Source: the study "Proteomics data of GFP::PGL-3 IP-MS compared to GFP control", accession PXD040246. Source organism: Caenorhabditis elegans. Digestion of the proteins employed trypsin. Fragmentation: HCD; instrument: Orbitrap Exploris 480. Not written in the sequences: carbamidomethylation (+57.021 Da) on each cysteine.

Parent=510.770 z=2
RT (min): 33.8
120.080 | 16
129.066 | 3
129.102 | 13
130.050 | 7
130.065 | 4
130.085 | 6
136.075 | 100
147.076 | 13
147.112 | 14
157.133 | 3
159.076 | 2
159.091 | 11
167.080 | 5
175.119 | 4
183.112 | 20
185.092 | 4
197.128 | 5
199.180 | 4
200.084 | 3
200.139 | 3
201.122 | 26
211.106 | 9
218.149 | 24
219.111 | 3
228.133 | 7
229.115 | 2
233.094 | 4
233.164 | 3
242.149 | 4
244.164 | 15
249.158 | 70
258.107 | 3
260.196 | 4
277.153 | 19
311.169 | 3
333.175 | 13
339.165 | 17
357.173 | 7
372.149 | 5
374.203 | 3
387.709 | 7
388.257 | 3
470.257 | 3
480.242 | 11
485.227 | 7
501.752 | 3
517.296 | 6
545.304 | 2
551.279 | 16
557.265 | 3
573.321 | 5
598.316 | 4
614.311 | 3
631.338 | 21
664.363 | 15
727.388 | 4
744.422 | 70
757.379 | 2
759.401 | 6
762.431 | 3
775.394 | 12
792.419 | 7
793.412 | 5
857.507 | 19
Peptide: EVQLAFN[Deamidated]AK
Confidence in the match: 99%
Modified residues: deamidation on N7; Elemental formula: C46H73N11O15; Bond coverage: 7 of 8; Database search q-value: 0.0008; Protein: Vitellogenin-5 (vit-5, P06125); Protein positions: 1150-1158; Neutral mass: 1019.525 Da; Order not fixed by the main ion series: E1-V2
Annotated peaks: 201.122 is a2, 218.149 is y2, 339.165 is b3-H2O, 120.080 is immonium F, 551.279 is y5, 664.363 is y6, 147.112 is y1, 333.175 is y3, 129.102 is y1-H2O, 775.394 is y7-NH3, 480.242 is y4, 211.106 is b2-H2O, 357.173 is b3, 792.419 is y7, 130.085 is y1-NH3, 470.257 is b4, 200.139 is y2-H2O, 229.115 is b2